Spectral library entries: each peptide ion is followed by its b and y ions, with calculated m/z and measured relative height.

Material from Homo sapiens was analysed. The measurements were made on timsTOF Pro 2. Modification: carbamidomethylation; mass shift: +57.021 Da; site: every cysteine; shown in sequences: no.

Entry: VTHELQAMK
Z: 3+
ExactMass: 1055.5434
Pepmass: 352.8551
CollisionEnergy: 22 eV
mzs: [278.153,338.182,349.190,428.721,467.225,477.249,479.245,580.309,590.333,719.376,856.435]
intensities: [54,12,73,64,33,48,100,32,12,48,53]
label: ["y2","b3","y3","y7++","b4","y4","y8++","b5","y5","y6","y7"]

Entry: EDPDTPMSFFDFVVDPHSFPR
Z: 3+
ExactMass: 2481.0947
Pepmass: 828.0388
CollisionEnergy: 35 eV
mzs: [370.696,419.240,457.157,506.272,558.204,643.331,658.325,740.384,805.394,855.411,962.956]
intensities: [100,47,92,45,47,20,58,17,95,72,67]
label: ["y6++","y3","b4","y4","b5","y5","y11++","y6","y13++","y7","y16++"]

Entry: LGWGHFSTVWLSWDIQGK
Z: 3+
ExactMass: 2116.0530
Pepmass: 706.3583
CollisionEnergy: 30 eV
mzs: [332.193,373.695,414.214,417.211,443.714,445.277,473.753,493.248,551.273,560.304,566.793,586.288,616.327,642.830,686.346,698.341,746.383,785.373,833.415,886.421,946.499,973.981,985.489,985.981,1002.492,1132.579,1171.568]
intensities: [17,22,16,23,27,37,21,23,26,43,37,46,12,17,19,11,43,11,100,16,32,12,51,5,9,10,15]
label: ["y3","y6++","b4","y7++","b8++","y4","y8++","b9++","b5","y5","y9++","b10++","y10++","b11++","b12++","b6","y6","b7","y7","b8","y8","y16++","b9","b17++","y17++","y9","b10"]

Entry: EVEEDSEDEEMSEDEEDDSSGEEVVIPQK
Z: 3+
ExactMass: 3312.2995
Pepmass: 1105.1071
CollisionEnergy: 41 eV
mzs: [275.171,358.161,372.224,485.308,487.203,584.377,602.230,683.445,766.360,812.488,818.305,830.881,941.530,952.916,996.432,998.552,1062.375,1085.584,1126.473,1191.417,1322.458,1538.532]
intensities: [19,13,100,37,11,23,12,10,9,14,7,15,7,15,4,3,14,8,7,6,7,11]
label: ["y2","b3","y3","y4","b4","y5","b5","y6","y14++","y7","b7","y15++","y8","y17++","y18++","y9","b9","y10","y20++","b10","b11","b13"]

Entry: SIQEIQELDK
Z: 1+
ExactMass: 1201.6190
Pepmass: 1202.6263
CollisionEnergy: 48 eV
mzs: [329.182,375.224,458.225,504.266,571.309,632.325,745.409,828.410,941.494,1002.510]
intensities: [100,64,44,75,36,19,47,46,42,42]
label: ["b3","y3","b4","y4","b5","y5","y6","b7","b8","y8"]

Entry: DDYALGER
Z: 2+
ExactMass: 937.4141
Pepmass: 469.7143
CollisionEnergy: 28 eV
mzs: [231.061,304.162,361.183,394.124,465.162,474.267,545.304,708.367,764.310]
intensities: [15,21,29,21,16,100,96,20,7]
label: ["b2","y2","y3","b3","b4","y4","y5","y6","b7"]